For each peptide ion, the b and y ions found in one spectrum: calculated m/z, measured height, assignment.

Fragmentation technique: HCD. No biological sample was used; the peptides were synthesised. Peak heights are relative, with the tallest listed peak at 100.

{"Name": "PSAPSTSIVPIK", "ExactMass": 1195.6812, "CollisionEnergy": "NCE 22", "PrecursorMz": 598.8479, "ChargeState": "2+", "mz_array": [147.113, 185.092, 256.129, 353.182, 357.250, 440.214, 456.318, 471.287, 506.806, 656.434, 741.378, 757.482, 840.446, 844.514, 941.567, 1012.604, 1050.583, 1099.636], "intensity_array": [5, 16, 46, 1, 35, 1, 4, 21, 31, 3, 4, 5, 20, 6, 100, 28, 4, 22], "label": ["y1", "b2", "b3", "b4", "y3", "b5", "y4", "y9++", "y10++", "y6", "b8", "y7", "b9", "y8", "y9", "y10", "b11", "y11"]}

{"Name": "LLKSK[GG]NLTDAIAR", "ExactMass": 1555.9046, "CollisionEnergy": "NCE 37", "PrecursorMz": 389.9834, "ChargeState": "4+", "mz_array": [175.119, 180.124, 227.175, 246.156, 342.724, 359.240, 399.745, 430.277, 442.302, 545.304, 646.352, 684.440, 798.483], "intensity_array": [48, 3, 7, 100, 1, 47, 1, 36, 4, 34, 4, 2, 4], "label": ["y1", "y3++", "b2", "y2", "b5++", "y3", "b6++", "y4", "b4", "y5", "y6", "b5", "b6"]}

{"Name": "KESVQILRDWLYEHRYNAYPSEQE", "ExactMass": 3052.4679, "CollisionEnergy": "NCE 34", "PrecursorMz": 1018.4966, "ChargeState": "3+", "mz_array": [148.060, 258.145, 276.119, 345.177, 405.162, 444.245, 492.194, 535.304, 589.246, 628.343, 684.885, 685.388, 752.310, 766.417, 798.472, 830.938, 899.468, 954.573, 977.518, 1059.050, 1069.600, 1116.071, 1233.122, 1256.554, 1325.164, 1389.685], "intensity_array": [34, 16, 41, 5, 7, 2, 6, 10, 100, 6, 7, 14, 9, 3, 2, 7, 2, 3, 7, 2, 22, 10, 45, 2, 3, 7], "label": ["y1", "b2", "y2", "b3", "y3", "b4", "y4", "b9++", "y5", "b10++", "b11++", "b6", "y6", "b12++", "b7", "b13++", "b14++", "b8", "b15++", "b16++", "b9", "b17++", "b19++", "y10", "b21++", "b22++"]}

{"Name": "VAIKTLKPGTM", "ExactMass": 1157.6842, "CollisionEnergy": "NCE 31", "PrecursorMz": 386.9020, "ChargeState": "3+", "mz_array": [150.058, 171.113, 251.106, 284.197, 308.127, 405.180, 412.292, 438.255, 494.797, 513.340, 530.315, 533.275, 626.424, 646.359, 747.407, 875.502], "intensity_array": [46, 28, 14, 2, 3, 100, 1, 66, 9, 4, 28, 36, 2, 26, 78, 37], "label": ["y1", "b2", "y2", "b3", "y3", "y4", "b4", "y8++", "y9++", "b5", "y10++", "y5", "b6", "y6", "y7", "y8"]}

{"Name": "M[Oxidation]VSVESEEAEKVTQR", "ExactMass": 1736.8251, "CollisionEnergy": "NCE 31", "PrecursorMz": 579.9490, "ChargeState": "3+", "mz_array": [175.119, 247.111, 303.178, 316.198, 334.143, 404.225, 416.238, 480.759, 503.294, 545.280, 562.254, 588.796, 631.389, 653.318, 702.852, 746.368, 760.431, 795.902, 831.468, 960.511, 1089.553, 1176.585, 1305.628], "intensity_array": [11, 23, 2, 2, 8, 13, 5, 6, 13, 5, 5, 24, 7, 39, 20, 100, 7, 7, 9, 9, 4, 6, 4], "label": ["y1", "b2", "y2", "y5++", "b3", "y3", "y7++", "y8++", "y4", "y9++", "b5", "y10++", "y5", "y11++", "y12++", "y13++", "y6", "y14++", "y7", "y8", "y9", "y10", "y11"]}

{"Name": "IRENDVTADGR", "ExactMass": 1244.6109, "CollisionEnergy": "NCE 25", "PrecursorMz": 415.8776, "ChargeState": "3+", "mz_array": [175.119, 209.606, 232.140, 260.130, 270.192, 314.656, 347.167, 364.190, 414.714, 418.204, 513.278, 519.252, 618.321, 628.305, 727.373, 828.421], "intensity_array": [2, 2, 27, 7, 2, 19, 20, 1, 10, 32, 5, 98, 2, 100, 15, 1], "label": ["y1", "y4++", "y2", "y5++", "b2", "b5++", "y3", "b6++", "b7++", "y4", "b4", "y5", "y6", "b5", "b6", "b7"]}

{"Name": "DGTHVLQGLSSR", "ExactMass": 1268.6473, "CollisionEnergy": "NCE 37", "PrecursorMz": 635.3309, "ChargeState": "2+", "mz_array": [173.056, 175.119, 262.151, 274.103, 349.183, 411.162, 462.267, 498.783, 510.231, 519.289, 549.307, 577.817, 623.315, 647.347, 751.373, 760.431, 808.395, 859.500, 996.559], "intensity_array": [2, 10, 3, 2, 6, 40, 3, 16, 18, 25, 1, 4, 5, 31, 1, 100, 2, 58, 9], "label": ["b2", "y1", "y2", "b3", "y3", "b4", "y4", "y9++", "b5", "y5", "y10++", "y11++", "b6", "y6", "b7", "y7", "b8", "y8", "y9"]}

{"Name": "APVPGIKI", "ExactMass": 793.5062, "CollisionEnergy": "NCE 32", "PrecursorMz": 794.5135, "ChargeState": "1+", "mz_array": [169.097, 260.197, 268.166, 365.218, 373.281, 422.240, 430.302, 527.355, 535.324, 626.424, 663.419, 723.476], "intensity_array": [11, 19, 42, 3, 4, 4, 4, 100, 11, 5, 4, 3], "label": ["b2", "y2", "b3", "b4", "y3", "b5", "y4", "y5", "b6", "y6", "b7", "y7"]}